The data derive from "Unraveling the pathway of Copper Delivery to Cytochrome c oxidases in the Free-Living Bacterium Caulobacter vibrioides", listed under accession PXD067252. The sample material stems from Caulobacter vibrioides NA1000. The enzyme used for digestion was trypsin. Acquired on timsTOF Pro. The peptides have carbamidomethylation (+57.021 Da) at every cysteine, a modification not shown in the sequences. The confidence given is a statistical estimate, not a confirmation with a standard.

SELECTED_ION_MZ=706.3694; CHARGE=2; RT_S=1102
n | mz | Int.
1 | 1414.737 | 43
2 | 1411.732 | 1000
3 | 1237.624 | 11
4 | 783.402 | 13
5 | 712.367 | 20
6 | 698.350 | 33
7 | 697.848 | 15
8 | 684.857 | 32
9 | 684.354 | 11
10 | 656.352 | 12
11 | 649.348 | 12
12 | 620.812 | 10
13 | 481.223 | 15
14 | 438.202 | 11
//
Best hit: TRIEEATLAHDR, probability 0.90
Bonds covered: 3 of 11
Species: Caulobacter vibrioides
Assignments:
y4-NH3 481.223
p-NH3 2+ 697.848
y6 712.367
y7 783.402
b11 1237.624
p 1411.732